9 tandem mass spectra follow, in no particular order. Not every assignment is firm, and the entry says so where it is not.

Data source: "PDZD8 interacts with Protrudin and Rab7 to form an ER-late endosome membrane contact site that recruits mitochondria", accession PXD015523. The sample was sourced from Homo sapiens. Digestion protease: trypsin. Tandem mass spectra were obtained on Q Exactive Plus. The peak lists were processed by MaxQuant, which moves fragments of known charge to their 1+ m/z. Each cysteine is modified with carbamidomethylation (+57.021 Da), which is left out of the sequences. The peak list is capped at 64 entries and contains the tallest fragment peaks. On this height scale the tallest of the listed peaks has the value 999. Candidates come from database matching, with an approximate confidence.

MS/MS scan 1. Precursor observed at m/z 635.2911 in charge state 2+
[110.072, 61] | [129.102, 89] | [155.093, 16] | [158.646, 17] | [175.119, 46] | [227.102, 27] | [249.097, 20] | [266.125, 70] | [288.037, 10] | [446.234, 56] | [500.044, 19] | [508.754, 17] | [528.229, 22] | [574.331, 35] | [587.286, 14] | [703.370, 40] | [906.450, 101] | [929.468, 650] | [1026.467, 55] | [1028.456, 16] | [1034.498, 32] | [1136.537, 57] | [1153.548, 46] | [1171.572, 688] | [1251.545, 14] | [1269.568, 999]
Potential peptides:
- EGGD[-18.0106]PEEKGVDR | 0.85
- E[-18.0106]GGDPEEKGVDR | 0.05
Too few site-determining ions to place the modification firmly.
What each peak is for the first candidate: y1 at 175.119, y4 at 446.234, y5 at 574.331, y6 at 703.370, y8 at 929.468, p at 1269.568

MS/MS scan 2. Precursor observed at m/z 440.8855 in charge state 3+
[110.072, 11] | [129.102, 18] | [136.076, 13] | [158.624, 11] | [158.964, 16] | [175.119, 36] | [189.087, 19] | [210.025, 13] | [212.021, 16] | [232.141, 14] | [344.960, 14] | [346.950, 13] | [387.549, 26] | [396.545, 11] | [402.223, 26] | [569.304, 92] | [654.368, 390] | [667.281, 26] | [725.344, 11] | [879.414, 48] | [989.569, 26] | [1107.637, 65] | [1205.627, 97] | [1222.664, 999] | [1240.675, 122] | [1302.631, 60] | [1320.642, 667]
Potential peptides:
- DTLRT[+79.9663]PPRER | 0.50
- DT[+79.9663]LRTPPRER | 0.05
Too few site-determining ions to place the modification firmly.
What each peak is for the first candidate: y1 at 175.119, a2 at 189.087, b5-H3PO4 at 569.304, y5 at 654.368, b5 at 667.281, y9-H3PO4 at 1107.637, y9 at 1205.627, p at 1320.642

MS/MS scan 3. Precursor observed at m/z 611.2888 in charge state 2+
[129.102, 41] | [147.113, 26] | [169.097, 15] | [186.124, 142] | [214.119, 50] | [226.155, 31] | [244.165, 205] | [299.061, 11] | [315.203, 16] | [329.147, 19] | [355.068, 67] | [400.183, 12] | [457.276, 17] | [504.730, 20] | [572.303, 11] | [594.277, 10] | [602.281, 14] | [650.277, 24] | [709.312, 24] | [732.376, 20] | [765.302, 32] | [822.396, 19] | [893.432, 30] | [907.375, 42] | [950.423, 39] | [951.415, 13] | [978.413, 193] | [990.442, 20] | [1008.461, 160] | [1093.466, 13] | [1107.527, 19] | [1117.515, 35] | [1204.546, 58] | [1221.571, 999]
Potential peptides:
- NVDAIDDAAAPK + a sodium ion in place of a proton (+21.982 Da) (site open) | 0.90
What each peak is: y1-H2O at 129.102, y1 at 147.113, internal AP at 169.097, a2 at 186.124, b2 at 214.119, y2-H2O at 226.155, y2 at 244.165, y3 at 315.203, b3 at 329.147, b4 at 400.183, y5 at 457.276, y10++ at 504.730, y6 at 572.303, p-H2O++ at 602.281, b6 at 650.277, y7 at 709.312, b7 at 765.302, y8 at 822.396, y9 at 893.432, b9 at 907.375, a10 at 950.423, b10 at 978.413, y10-H2O at 990.442, y10 at 1008.461, y11 at 1107.527, p at 1221.571

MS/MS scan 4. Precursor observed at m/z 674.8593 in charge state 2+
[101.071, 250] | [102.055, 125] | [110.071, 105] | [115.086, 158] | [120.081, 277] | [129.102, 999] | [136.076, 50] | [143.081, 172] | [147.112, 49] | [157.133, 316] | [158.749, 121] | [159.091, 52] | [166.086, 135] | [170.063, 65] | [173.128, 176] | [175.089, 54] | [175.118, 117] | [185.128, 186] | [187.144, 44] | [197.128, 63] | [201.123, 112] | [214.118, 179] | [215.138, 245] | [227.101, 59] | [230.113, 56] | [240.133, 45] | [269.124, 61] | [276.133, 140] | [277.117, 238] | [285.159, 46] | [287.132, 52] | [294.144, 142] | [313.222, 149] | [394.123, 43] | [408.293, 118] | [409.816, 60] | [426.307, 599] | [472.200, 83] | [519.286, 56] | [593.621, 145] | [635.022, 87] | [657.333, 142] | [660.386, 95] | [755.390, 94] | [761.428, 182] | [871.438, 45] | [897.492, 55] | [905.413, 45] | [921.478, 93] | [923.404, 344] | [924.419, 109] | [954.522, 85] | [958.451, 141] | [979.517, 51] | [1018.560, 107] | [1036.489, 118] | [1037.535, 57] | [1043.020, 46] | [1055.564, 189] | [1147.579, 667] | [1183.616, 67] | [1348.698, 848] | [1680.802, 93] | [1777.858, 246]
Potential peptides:
- ALKLPSTGEGTQF | 0.99
What each peak is: immonium Q at 101.071, immonium E at 102.055, immonium F at 120.081, a2 at 157.133, y1 at 166.086, b2 at 185.128, internal GTQ-H2O at 269.124, y2-H2O at 276.133, y2-NH3 at 277.117, internal GTQ at 287.132, y2 at 294.144, b3 at 313.222, b4-H2O at 408.293, b4 at 426.307, internal PSTGE at 472.200, b11-H2O++ at 519.286, b9 at 897.492, y9 at 923.404, b10 at 954.522, y10 at 1036.489, b11 at 1055.564, b12 at 1183.616, p at 1348.698

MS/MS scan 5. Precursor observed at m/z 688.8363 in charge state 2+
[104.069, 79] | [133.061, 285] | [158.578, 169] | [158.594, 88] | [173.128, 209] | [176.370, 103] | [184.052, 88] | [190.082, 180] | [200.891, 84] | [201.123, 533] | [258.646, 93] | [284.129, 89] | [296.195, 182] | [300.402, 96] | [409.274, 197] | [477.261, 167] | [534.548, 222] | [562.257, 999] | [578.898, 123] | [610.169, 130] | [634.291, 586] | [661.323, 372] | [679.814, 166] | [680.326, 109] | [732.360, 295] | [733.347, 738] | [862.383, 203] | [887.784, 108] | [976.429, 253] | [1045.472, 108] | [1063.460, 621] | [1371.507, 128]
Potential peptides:
- ISLSNESNKVN[+0.9840]GN | 0.85
- ISLSNESN[+0.9840]KVNGN | 0.15
Too few site-determining ions to place the modification firmly.
What each peak is for the first candidate: y1 at 133.061, a2 at 173.128, y2 at 190.082, b2 at 201.123, b3-H2O at 296.195, p-NH3++ at 680.326, y7 at 733.347, y8 at 862.383, y9 at 976.429, y10 at 1063.460

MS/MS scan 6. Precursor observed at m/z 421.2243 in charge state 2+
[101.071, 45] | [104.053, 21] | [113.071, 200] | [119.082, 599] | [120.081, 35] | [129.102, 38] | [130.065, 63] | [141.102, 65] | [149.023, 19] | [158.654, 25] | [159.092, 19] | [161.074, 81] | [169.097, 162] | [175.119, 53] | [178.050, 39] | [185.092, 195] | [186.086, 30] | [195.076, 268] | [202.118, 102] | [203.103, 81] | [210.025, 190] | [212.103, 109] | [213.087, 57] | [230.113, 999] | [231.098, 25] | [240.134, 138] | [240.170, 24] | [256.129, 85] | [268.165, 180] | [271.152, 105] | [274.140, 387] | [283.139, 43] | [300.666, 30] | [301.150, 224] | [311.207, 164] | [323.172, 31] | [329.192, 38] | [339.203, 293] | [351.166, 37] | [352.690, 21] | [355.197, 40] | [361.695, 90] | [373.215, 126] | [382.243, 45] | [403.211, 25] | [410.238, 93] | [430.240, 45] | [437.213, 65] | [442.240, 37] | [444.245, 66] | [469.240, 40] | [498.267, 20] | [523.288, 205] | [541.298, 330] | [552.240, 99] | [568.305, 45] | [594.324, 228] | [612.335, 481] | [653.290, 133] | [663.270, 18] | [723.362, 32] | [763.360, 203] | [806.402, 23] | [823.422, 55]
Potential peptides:
- TQAPAVAT[-18.0106]T | 0.70
- TQAPAVATT[-18.0106] | 0.20
Too few site-determining ions to place the modification firmly.
What each peak is for the first candidate: immonium Q at 101.071, internal AP-CO at 141.102, internal AP at 169.097, y2-H2O at 185.092, a2 at 202.118, y2 at 203.103, b2-H2O at 212.103, b2-NH3 at 213.087, b2 at 230.113, internal APA at 240.134, y3-H2O at 256.129, internal PAV at 268.165, y3 at 274.140, b3-H2O at 283.139, b3 at 301.150, internal APAV at 339.203, y4-H2O at 355.197, y5 at 444.245, b5 at 469.240, y6-H2O at 523.288, y6 at 541.298, b6 at 568.305, y7-H2O at 594.324, y7 at 612.335, y8-NH3 at 723.362

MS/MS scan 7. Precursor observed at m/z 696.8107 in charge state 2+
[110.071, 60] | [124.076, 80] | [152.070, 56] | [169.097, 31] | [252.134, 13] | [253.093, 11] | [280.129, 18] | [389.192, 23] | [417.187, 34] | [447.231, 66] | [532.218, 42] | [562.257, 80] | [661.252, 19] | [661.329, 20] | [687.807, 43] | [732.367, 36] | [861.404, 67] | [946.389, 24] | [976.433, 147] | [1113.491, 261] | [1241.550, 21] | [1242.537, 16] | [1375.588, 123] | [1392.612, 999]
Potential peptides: no confident match

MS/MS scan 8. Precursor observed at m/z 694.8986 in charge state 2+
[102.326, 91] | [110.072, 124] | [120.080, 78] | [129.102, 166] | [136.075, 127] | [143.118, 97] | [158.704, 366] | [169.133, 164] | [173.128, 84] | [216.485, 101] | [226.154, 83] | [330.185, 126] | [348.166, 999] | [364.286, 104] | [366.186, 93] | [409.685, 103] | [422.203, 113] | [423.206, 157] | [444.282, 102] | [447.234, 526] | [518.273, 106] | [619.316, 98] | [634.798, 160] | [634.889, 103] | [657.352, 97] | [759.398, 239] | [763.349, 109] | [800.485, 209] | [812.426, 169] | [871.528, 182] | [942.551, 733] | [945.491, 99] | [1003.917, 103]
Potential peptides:
- LN[-17.0265]HVAAGLVSPSLK | 0.40
What each peak is: immonium H at 110.072, y1-H2O at 129.102, b3 at 348.166, y4 at 444.282, b4 at 447.234, b5 at 518.273, y8 at 800.485, y9 at 871.528, y10 at 942.551

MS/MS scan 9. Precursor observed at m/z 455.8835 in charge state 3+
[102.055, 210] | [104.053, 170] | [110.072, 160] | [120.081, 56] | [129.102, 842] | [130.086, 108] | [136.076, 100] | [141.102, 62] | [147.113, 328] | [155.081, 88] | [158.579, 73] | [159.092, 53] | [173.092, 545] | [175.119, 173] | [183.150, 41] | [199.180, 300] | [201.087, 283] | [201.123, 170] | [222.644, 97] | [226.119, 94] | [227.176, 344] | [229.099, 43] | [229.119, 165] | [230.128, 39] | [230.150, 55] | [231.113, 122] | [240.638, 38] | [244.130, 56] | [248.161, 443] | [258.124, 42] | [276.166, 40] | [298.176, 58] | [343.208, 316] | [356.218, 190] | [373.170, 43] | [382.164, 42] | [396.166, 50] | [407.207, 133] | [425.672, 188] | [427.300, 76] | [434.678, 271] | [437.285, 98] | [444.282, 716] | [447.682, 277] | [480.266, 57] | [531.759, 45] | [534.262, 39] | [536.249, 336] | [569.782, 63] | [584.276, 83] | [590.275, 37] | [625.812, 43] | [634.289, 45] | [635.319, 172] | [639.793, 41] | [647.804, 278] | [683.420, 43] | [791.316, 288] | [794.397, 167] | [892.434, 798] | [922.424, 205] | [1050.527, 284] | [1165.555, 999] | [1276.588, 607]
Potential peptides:
- AEDKEW[+31.9898]MPVTK | 0.90
What each peak is: immonium E at 102.055, immonium M at 104.053, y1-H2O at 129.102, y1-NH3 at 130.086, y1 at 147.113, immonium W at 159.092, a2 at 173.092, b2 at 201.087, internal VT at 201.123, y4++ at 222.644, internal MP at 229.099, y2-H2O at 230.150, internal DK at 244.130, y2 at 248.161, internal PVT at 298.176, internal EDK at 373.170, b6++ at 396.166, y4 at 444.282, y10++ at 647.804, b6 at 791.316, y7 at 922.424, y8 at 1050.527, y9 at 1165.555, y10-H2O at 1276.588